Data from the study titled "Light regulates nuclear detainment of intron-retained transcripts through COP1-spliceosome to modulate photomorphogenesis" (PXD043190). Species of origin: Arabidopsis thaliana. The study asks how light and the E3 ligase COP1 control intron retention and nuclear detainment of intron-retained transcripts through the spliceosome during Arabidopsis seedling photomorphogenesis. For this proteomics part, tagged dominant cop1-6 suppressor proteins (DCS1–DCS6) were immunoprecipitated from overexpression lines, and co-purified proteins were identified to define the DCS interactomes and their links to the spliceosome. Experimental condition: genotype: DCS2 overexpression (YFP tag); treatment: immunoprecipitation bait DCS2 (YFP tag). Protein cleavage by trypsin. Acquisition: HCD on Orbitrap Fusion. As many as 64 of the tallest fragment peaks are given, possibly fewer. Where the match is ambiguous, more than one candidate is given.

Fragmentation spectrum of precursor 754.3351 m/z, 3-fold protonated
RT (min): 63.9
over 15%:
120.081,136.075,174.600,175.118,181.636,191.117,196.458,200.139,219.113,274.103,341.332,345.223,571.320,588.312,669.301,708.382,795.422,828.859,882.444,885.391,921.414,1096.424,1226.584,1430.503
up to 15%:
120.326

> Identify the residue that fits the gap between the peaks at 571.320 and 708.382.
The residue mass of histidine (H) is 137.059, which matches the gap of 137.062.

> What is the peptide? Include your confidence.
* AFSDALDDAETNESSHPEGIR: 0.99

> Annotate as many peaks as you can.
120.081  immonium F
175.118  y1
191.117  a2
219.113  b2
274.103  internal-SDA
345.223  y3
571.320  y5
669.301  y12-H2O²⁺
708.382  y6
795.422  y7
828.859  y15²⁺
882.444  y8
885.391  y16²⁺
1226.584  y11